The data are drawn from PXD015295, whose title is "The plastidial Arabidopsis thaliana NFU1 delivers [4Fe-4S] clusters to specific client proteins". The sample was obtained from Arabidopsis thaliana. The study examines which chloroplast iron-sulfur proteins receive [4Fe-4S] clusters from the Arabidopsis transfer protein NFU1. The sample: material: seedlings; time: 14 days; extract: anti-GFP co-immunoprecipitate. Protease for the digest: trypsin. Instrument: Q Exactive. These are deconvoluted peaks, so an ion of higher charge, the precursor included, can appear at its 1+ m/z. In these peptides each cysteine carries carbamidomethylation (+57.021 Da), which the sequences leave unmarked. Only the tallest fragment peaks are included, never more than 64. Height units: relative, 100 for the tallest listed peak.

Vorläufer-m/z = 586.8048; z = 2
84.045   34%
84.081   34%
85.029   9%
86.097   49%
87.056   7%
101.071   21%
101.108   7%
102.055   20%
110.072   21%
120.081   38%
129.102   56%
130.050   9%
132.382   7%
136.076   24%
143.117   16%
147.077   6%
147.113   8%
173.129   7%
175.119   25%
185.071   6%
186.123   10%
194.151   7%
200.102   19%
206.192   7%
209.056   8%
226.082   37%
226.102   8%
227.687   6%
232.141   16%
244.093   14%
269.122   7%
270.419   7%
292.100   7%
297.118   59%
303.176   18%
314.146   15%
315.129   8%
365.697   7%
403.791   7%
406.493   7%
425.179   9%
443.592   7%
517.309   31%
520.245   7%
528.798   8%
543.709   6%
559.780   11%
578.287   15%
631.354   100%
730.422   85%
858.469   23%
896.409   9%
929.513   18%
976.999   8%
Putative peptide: ENAQVNTLAGR
Match probability: 0.99
Molecular formula: C47H81N17O18
Monoisotopic mass: 1171.5945 Da
Precursor error: +0.4 ppm
Bond coverage: 8 of 10
Protein: 12S seed storage protein CRB (CRB, P15456)
Location: 397-407
Taxon: Arabidopsis thaliana
Termini: one end was not made by the enzyme
Residues the ladder does not order: E1-N2, T7-L8
Ions assigned:
84.045   34% imm(E-H2O)
84.081   34% none
85.029   9% none
86.097   49% imm(L/I)
87.056   7% imm(N)
101.071   21% imm(Q)
101.108   7% none
102.055   20% a1
110.072   21% none
120.081   38% none
129.102   56% none
130.050   9% none
132.382   7% none
136.076   24% none
143.117   16% none
147.077   6% none
147.113   8% none
173.129   7% none
175.119   25% y1
185.071   6% none
186.123   10% none
194.151   7% none
200.102   19% internal-AQ
206.192   7% none
209.056   8% none
226.082   37% b2-H2O
226.102   8% none
227.687   6% none
232.141   16% y2
244.093   14% b2
269.122   7% none
270.419   7% none
292.100   7% none
297.118   59% b3-H2O
303.176   18% y3
314.146   15% internal-NAQ
315.129   8% b3
365.697   7% none
403.791   7% none
406.493   7% none
425.179   9% b4-H2O
443.592   7% none
517.309   31% y5
520.245   7% none
528.798   8% none
543.709   6% none
559.780   11% none
578.287   15% parent-NH3++
631.354   100% y6
730.422   85% y7
858.469   23% y8
896.409   9% none
929.513   18% y9
976.999   8% none